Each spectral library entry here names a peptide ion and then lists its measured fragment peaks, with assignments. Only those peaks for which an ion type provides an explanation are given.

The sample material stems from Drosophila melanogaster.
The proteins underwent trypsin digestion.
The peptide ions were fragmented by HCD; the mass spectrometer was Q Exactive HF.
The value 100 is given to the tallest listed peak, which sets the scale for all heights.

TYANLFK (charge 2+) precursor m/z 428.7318
237.123;100[a2]  136.076;49[imm(Y)]  120.081;40[imm(F)]  186.087;31[int(AN)]  592.346;31[y5]
294.181;30[y2]  299.171;24[int(ANL)]  147.113;21[y1]  129.102;21[y1-H2O]  130.086;13[y1-NH3]
349.151;10[int(YAN)]  207.113;8[int(YA-CO)]  407.265;8[y3]  265.118;7[b2]  521.308;7[y4]
755.409;6[y6]  276.171;5[y2-H2O]  200.140;4[int(NL-CO)]  235.107;4[int(YA)]  228.135;3[int(NL)]
158.092;3[int(AN-CO)]  462.236;3[int(YANL)]  261.159;2[y4^2+]  504.283;2[y4-NH3]  247.108;2[b2-H2O]
Match confidence: very strong

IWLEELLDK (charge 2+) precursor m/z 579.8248
272.176;100[a2]  859.477;81[y7]  159.092;63[imm(W)]  372.177;61[int(LEE)]  300.171;59[b2]
243.134;42[int(LE)]  262.140;39[y2]  375.224;33[y3]  746.392;31[y6]  129.102;31[y1-H2O]
147.113;30[y1]  485.262;28[int(LEEL)]  488.308;25[y4]  617.351;25[y5]  1045.557;21[y8]
215.139;19[int(LE-CO)]  130.086;18[y1-NH3]  259.092;14[int(EE)]  354.165;10[int(LEE-H2O)]  728.378;10[y6-H2O]
599.340;8[y5-H2O]  102.056;7[imm(E)]  558.256;6[int(WLEE)]  227.175;6[int(LL)]  201.123;6[int(LD-CO)]
199.181;4[int(LL-CO)]  356.218;4[int(ELL)]  429.212;3[int(WLE)]  229.118;3[int(LD)]  241.081;3[int(EE-H2O)]
671.336;2[b5]  413.256;2[b3]  342.202;2[int(LLD)]
Match confidence: very strong

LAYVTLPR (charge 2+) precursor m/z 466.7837
136.076;100[imm(Y)]  235.144;43[y4-NH3^2+]  486.305;34[y4]  748.436;27[y6]  175.119;26[y1]
585.373;22[y5]  157.134;19[a2]  255.145;14[y2-NH3]  272.172;13[y2]  185.128;13[b2]
819.472;12[y7]  187.144;11[int(TL-CO)]  183.149;10[int(LP-CO)]  263.139;8[int(YV)]  201.124;6[int(VT)]
385.257;5[y3]  211.144;4[int(LP)]  173.128;4[int(VT-CO)]  112.087;4[imm(R-NH3)]  348.193;4[b3]
158.093;4[y1-NH3]  215.140;4[int(TL)]
Match confidence: very strong